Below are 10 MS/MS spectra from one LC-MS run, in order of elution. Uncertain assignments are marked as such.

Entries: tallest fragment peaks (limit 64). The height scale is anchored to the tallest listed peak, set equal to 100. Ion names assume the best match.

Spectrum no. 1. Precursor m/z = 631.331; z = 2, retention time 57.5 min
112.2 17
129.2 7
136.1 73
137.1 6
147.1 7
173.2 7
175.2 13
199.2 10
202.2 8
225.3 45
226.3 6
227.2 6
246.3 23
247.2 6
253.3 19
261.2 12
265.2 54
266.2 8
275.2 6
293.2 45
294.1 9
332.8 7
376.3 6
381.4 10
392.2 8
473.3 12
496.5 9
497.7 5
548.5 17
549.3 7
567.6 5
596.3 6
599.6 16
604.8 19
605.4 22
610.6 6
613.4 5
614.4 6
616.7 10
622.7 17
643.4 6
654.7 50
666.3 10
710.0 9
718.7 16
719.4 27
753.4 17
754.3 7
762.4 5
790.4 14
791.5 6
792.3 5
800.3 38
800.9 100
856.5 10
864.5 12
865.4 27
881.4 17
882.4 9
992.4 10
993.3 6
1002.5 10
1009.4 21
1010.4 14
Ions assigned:
a2: 225.3
y2: 246.3
y9: 1009.4
b2: 253.3
y7: 753.4
a1: 112.2
precursor-H2O²⁺: 622.7
y8: 881.4
y9+i: 1010.4
y1: 175.2
b3: 381.4
y6: 666.3
y9-NH3: 992.4
y8+i: 882.4
b5: 596.3
y9-NH3+i: 993.3
Proposed peptide: (+26.02)-LLQQSGTFDAR (80%)
Neutral mass: 1260.647 Da

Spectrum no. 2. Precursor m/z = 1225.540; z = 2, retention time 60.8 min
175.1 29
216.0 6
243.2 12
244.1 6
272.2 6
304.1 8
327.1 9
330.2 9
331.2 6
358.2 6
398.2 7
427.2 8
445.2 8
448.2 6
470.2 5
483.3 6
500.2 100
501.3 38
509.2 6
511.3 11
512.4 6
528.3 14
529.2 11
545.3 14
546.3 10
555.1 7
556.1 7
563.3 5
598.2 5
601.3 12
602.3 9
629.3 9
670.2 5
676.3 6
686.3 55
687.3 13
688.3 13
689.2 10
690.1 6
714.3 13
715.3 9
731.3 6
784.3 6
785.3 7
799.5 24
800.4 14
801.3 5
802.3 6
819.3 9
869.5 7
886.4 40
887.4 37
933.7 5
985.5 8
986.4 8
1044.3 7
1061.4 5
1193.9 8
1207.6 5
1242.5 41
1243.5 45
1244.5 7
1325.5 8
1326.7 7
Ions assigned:
y4: 500.2
y6: 686.3
y11: 1242.5
y8: 886.4
y4+i: 501.3
y1 or a2: 175.1
y7: 799.5
b5-H2O: 528.3
y7+i: 800.4
y6+i: 687.3
y5: 629.3
b7: 819.3
y2: 304.1
b4-H2O: 427.2
b4: 445.2
y9: 985.5
y8-NH3: 869.5
b9-NH3: 1044.3
b7-NH3: 802.3
y4-NH3: 483.3
b9: 1061.4
Proposed peptide: SN(+0.98)QNTC(+57.02)INQM(+15.99)PC(+57.02)VSLGEPVER (55%); SNQN(+0.98)TC(+57.02)INQM(+15.99)PC(+57.02)VSLGEPVER (30%); SNQ(+0.98)NTC(+57.02)INQM(+15.99)PC(+57.02)VSLGEPVER (15%)
Positional isomers that this scan does not fully resolve.
Neutral mass: 2449.065 Da

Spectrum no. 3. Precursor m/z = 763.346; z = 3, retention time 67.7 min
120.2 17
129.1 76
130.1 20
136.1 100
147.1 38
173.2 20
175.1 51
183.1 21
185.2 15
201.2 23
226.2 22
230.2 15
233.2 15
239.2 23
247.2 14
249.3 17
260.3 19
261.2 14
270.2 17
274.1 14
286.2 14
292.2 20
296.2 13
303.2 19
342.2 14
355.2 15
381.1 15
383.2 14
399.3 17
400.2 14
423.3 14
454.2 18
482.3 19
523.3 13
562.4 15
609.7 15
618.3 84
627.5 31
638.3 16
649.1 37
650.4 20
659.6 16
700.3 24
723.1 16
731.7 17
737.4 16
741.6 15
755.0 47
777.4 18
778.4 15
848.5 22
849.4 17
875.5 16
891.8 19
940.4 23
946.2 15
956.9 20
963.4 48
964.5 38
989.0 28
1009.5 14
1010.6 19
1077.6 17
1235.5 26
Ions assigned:
imm. Y: 136.1
y1: 175.1
y8: 963.4
y8+i: 964.5
y5: 649.1
b18²⁺: 989.0
b7: 700.3
y7: 848.5
y8²⁺: 482.3
b5-NH3: 454.2
y6: 777.4
y3: 399.3
y4: 562.4
b4-NH3: 383.2
b3: 286.2
Proposed peptide: LGDNANDVYSYLN(+0.98)AQSYSHR (20%); LGDNANDVYSYLNAQ(+0.98)SYSHR (15%)
Positional isomers that this scan does not fully resolve.
Neutral mass: 2287.016 Da

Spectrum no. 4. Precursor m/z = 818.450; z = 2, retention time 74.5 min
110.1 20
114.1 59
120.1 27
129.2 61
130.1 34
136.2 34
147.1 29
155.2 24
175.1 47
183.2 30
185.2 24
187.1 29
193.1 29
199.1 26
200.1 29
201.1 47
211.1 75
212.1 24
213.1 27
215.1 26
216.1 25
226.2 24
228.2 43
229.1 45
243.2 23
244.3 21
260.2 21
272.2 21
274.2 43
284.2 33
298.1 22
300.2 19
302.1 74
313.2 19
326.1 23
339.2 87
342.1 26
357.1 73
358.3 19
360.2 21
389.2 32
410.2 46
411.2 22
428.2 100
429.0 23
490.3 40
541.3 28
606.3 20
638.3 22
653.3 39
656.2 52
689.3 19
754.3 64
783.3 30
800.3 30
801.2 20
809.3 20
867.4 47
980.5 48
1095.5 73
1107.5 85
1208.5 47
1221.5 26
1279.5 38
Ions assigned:
b4: 428.2
b3-H2O: 339.2
b2-H2O: 211.1
y9: 1095.5
b3: 357.1
y6: 754.3
a1: 114.1
b6: 656.2
y8: 980.5
y7: 867.4
a2: 201.1
y10: 1208.5
b4-H2O: 410.2
b2: 229.1
y4: 490.3
y5: 653.3
y11: 1279.5
imm. Y: 136.2
y3: 389.2
y1: 147.1
b5: 541.3
b4+i: 429.0
b6-H2O: 638.3
precursor-H2O²⁺: 809.3
b3+i: 358.3
Proposed peptide: (+42.01)-VSQALDILTYTNKK (85%)
Chemical formula: C73H122N18O24 | Neutral mass: 1634.885 Da

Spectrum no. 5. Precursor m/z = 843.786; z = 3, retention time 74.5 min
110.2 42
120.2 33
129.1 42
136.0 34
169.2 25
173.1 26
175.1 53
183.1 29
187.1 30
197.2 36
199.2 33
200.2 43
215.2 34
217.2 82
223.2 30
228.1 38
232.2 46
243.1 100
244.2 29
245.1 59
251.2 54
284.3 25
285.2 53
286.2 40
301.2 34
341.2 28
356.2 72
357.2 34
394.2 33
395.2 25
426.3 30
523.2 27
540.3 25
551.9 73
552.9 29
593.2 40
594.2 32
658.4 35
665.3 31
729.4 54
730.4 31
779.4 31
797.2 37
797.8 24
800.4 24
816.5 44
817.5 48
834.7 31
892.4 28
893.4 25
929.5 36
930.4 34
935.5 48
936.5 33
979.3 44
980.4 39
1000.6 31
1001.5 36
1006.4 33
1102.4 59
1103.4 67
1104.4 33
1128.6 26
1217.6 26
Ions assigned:
y7: 729.4
b2: 251.2
y1: 175.1
b8 or b18²⁺: 935.5
y8: 816.5
b19²⁺: 979.3
imm. H: 110.2
y16²⁺: 797.2
y9: 929.5
y6: 658.4
imm. Y: 136.0
y10: 1000.6
y7+i: 730.4
a2: 223.2
y11: 1128.6
Proposed peptide: HLVYSTSM(+15.99)PPAQAQALSASLAVIR via the M+2 peak (90%)
Chemical formula: C111H183N31O34S | Neutral mass: 2528.336 Da (M+2 peak)

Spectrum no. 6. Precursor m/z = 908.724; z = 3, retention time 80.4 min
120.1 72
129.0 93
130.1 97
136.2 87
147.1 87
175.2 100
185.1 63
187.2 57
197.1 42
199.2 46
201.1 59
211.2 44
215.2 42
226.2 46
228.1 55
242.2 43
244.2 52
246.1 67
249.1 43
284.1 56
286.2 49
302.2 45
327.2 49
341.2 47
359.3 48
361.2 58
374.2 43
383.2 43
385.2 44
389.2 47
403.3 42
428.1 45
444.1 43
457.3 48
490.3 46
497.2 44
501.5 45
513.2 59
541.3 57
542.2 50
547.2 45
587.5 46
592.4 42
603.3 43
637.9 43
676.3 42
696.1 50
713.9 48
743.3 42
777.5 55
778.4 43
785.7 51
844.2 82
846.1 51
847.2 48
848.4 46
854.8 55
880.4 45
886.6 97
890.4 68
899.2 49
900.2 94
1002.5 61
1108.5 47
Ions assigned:
y15²⁺: 900.2
y1: 147.1
y2: 246.1
y3: 361.2
b5: 541.3
b2: 284.1
y4: 490.3
b4: 428.1
Proposed peptide: WPSGIPWTLM(+15.99)C(+57.02)GEDGC(+57.02)NQQEDVK via the M+1 peak (90%)
Chemical formula: C115H171N31O40S3 | Neutral mass: 2723.150 Da (M+1 peak)

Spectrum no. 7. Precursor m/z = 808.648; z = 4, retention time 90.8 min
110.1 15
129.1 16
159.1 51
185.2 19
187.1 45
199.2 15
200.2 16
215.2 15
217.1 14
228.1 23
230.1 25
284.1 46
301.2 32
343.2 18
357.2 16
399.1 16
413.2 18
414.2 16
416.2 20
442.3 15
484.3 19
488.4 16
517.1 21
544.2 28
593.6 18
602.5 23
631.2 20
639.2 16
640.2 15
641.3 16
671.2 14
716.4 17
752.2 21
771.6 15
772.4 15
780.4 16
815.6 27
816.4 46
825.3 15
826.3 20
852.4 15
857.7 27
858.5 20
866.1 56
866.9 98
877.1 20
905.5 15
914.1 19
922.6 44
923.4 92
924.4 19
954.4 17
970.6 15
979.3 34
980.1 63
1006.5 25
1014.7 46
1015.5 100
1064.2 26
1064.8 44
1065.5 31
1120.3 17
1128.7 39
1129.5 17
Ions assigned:
y15²⁺: 866.9
y16²⁺: 923.4
a2: 159.1
y2: 284.1
b20²⁺: 1014.7
b2: 187.1
y19²⁺: 1064.8
y20²⁺: 1128.7
y17²⁺: 979.3
b3: 301.2
b5: 517.1
y5: 631.2
b4: 416.2
y4: 484.3
y3: 413.2
y12²⁺: 716.4
y8: 954.4
b4-NH3: 399.1
y1-H2O: 129.1
y7: 825.3
imm. H: 110.1
Proposed peptide: DANDTGSTDVQVALLTAQINHLQ(+0.98)GHFAEHK (55%); DANDTGSTDVQVALLTAQIN(+0.98)HLQGHFAEHK (30%)
Positional isomers that this scan does not fully resolve.
Neutral mass: 3230.563 Da

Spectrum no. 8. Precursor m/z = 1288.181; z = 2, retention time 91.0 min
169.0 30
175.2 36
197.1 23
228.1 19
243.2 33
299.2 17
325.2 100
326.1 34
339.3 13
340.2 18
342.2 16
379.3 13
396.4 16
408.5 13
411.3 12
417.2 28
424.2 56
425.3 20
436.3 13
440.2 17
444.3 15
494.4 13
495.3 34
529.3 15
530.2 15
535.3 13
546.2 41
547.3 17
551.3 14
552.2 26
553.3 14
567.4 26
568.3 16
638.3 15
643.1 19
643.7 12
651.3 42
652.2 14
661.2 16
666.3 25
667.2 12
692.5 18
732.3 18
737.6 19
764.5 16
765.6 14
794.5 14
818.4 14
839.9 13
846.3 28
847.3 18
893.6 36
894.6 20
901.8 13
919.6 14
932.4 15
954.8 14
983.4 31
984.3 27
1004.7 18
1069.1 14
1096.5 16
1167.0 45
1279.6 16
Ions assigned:
y22²⁺: 1167.0
y4: 546.2
y1: 175.2
b9: 893.6
b2: 243.2
y8: 983.4
y3: 417.2
y7: 846.3
b5: 567.4
b6: 666.3
b9+i: 894.6
b7: 737.6
y7+i: 847.3
y6: 732.3
b3: 340.2
y19²⁺: 1004.7
y4+i: 547.3
y9: 1096.5
y5: 661.2
a6: 638.3
y4-NH3: 529.3
b8: 794.5
y17²⁺: 919.6
b6+i: 667.2
a4: 411.3
Proposed peptide: LEPVQVAGVLVSNATLHNADEIER via the M+1 peak (99%)
Chemical formula: C111H184N32O38 | Neutral mass: 2574.347 Da (M+1 peak)

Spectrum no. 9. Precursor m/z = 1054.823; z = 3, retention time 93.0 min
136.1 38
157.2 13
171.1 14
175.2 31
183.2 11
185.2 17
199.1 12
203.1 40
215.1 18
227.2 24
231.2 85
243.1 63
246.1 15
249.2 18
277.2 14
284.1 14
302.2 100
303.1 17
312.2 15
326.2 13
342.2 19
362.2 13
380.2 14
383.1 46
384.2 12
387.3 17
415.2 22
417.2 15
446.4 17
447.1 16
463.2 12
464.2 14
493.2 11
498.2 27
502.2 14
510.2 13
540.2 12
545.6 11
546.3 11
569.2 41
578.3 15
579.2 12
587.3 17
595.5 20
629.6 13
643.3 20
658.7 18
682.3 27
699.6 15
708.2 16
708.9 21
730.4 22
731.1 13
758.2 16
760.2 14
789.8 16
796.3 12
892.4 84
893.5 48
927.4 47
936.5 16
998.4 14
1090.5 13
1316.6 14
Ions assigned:
b3: 302.2
b2: 231.2
y8: 892.4
y8+i: 893.5
y3: 383.1
y5: 569.2
a2: 203.1
imm. Y: 136.1
y1: 175.2
y6: 682.3
y4: 498.2
b4: 415.2
b5: 578.3
y2: 246.1
b3-H2O: 284.1
y3+i: 384.2
Proposed peptide: TEALYDTLFTTSDDEPGSYYPLIADHAR via the M+1 peak (90%)
Chemical formula: C141H205N33O50 | Neutral mass: 3161.447 Da (M+1 peak)

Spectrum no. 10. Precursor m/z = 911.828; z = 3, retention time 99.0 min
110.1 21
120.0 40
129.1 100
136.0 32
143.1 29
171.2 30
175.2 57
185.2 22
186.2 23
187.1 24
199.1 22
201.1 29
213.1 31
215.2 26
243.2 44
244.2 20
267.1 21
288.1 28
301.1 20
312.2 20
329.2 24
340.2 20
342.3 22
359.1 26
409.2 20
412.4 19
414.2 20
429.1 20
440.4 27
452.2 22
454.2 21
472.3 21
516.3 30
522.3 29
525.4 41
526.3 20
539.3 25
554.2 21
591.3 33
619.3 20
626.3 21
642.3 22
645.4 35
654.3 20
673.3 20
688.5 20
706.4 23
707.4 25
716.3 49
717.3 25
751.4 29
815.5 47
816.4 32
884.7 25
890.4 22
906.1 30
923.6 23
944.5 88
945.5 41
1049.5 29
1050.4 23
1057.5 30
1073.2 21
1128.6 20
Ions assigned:
y8: 944.5
y1: 175.2
y6: 716.3
y7: 815.5
b10²⁺: 525.4
y8+i: 945.5
y5: 645.4
b2: 171.2
precursor-H2O³⁺: 906.1
y4: 516.3
y9: 1057.5
b10: 1049.5
a2: 143.1
b7: 707.4
b10+i: 1050.4
y10: 1128.6
Proposed peptide: GIKPPTIINDVAVN(+0.98)GDAIEVAELIDR (85%)
Chemical formula: C120H201N31O41 | Neutral mass: 2732.462 Da

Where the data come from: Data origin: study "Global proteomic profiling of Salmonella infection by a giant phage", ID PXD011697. Origin (species): Salmonella phage SPN3US. Sample details: material: cells; medium: M9CA medium with glucose. enzyme=trypsin. Acquired on Orbitrap Fusion Lumos. Low-resolution MS/MS; allow 0.5 m/z on fragment masses.